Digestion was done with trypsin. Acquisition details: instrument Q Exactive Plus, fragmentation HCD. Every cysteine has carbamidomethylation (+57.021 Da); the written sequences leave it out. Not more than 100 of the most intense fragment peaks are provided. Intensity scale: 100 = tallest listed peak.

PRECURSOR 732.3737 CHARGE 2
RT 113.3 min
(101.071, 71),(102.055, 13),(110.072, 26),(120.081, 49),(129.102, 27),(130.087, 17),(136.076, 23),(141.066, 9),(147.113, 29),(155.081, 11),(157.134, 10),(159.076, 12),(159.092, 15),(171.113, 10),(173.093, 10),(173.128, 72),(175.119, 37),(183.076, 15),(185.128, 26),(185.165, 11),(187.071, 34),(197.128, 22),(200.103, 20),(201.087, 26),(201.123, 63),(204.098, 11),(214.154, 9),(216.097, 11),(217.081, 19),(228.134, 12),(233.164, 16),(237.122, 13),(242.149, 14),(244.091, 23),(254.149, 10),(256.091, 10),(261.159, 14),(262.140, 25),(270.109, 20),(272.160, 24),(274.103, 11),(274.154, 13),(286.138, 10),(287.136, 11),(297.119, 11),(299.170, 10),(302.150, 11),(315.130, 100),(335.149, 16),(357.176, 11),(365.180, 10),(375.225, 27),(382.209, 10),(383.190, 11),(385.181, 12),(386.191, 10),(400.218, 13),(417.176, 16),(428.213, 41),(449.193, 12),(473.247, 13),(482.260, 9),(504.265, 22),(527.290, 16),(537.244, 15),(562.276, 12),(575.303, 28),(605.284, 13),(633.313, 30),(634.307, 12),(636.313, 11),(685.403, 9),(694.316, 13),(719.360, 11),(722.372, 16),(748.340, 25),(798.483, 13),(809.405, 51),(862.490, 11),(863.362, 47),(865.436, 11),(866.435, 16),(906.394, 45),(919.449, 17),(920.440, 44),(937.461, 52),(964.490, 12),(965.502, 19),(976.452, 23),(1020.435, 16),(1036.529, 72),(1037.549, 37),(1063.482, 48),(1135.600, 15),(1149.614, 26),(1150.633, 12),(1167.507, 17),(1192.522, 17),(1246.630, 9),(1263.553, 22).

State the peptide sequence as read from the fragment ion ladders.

With a charge of 2+, the precursor at m/z 732.3737 amounts to 1462.733 Da as a neutral molecule.

y ions: C-terminus first, starting mass water plus a proton (19.018):
y1 147.113: +128.095 = K
y2 262.140: +115.027 = D
y3 375.225: +113.085 = L/I
y4 504.265: +129.040 = E
y5 575.303: +71.038 = A
y6 722.372: +147.069 = F
y7 809.405: +87.033 = S
y8 937.461: +128.056 = Q
y9 1036.529: +99.068 = V
y10 1149.614: +113.085 = L/I
From the last y ion up to MH+: 314.13 = possibly Q + W (order not shown)

With a proton (1.007) as the starting point, the b ladder from the N-terminus reads:
b(n) 187.071: +186.064 = possibly W, or A + D, or E + G (order not shown)
b(n) 315.130: +128.059 = Q
b(n) 428.213: +113.083 = L/I

Result: [gap 186.064]QLVQSFAELDK, incomplete where a mass is shown. Each L may be isoleucine.

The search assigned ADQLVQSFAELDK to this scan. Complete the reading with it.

186.064: AD, 186.064 by calculation
The whole peptide comes to 1462.730 Da, against 1462.733 measured.

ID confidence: 0.99
Labelled peaks: 101.071 immonium Q; 102.055 immonium E; 120.081 immonium F; 129.102 y1-18; 130.087 y1-17; 147.113 y1; 159.076 a2; 187.071 b2; 262.140 y2; 287.136 a3; 297.119 b3-18; 315.130 b3; 357.176 int DQL; 375.225 y3; 400.218 a4; 428.213 b4; 504.265 y4; 575.303 y5; 722.372 y6; 809.405 y7; 919.449 y8-18; 920.440 y8-17; 937.461 y8; 1036.529 y9; 1149.614 y10
Apparently also in the isolation window: SLAESIDDALNCR, charge 2, m/z 732.35; its peaks: 175.119 y1; 201.123 b2; 272.160 b3; 335.149 y2; 449.193 y3; 562.276 y4; 633.313 y5; 748.340 y6; 863.362 y7; 976.452 y8; 1063.482 y9; 1192.522 y10